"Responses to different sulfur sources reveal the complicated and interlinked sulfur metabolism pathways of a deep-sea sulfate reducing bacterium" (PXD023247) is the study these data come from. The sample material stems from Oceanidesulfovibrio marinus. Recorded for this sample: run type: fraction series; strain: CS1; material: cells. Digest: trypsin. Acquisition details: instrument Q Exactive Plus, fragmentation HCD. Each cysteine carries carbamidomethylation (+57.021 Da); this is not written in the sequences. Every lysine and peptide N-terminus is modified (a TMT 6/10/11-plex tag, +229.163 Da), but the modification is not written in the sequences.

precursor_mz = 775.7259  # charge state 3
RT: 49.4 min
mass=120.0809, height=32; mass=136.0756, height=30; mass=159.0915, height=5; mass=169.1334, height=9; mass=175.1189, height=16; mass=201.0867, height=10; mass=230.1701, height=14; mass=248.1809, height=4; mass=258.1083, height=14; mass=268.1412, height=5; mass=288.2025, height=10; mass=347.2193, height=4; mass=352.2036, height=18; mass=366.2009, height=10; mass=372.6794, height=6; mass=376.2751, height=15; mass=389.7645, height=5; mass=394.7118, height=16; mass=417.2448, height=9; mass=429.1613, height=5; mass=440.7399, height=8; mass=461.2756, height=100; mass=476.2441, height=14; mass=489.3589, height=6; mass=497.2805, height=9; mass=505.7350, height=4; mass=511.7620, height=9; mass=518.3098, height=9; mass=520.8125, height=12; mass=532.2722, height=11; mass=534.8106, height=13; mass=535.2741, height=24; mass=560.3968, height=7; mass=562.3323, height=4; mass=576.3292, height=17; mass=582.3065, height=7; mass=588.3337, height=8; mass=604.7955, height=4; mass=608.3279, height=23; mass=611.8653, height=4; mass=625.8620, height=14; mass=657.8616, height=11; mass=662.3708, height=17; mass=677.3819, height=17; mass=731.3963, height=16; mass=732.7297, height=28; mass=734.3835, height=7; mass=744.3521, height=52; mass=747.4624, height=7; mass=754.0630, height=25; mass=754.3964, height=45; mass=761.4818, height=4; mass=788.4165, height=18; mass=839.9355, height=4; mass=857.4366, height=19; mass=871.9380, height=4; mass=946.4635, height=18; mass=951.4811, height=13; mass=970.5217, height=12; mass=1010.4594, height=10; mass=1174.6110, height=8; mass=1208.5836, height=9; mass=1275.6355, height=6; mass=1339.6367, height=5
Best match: SAM(ox)PVGYAEGFLLPDDEIR
Posterior probability: 99%
Mods: oxidation on M3
Intensity explained: 40%
Backbone bonds with an ion: 13 of 18
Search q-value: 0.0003
Observed mass: 2324.156 Da
Residues the ladder does not order: S1-M3, P4-V5, A8-E9, P14-D15
Marked peaks:
y(6)+: 744.35
prec-CH4SO+++: 754.40
Imm-F: 120.08
Imm-Y: 136.08
b(3)+: 535.27
y(7)+: 857.44
b(6)+: 788.42
y(1)+: 175.12
b(5)+: 731.40
int. AEG: 258.11
intact tag: 230.17
b(7)+: 951.48
y(8)+: 970.52
y(4)+: 532.27
y(2)+: 288.20
y(3)+: 417.24
b(10)+: 1208.58
y(10)+: 1174.61
y(6)++: 372.68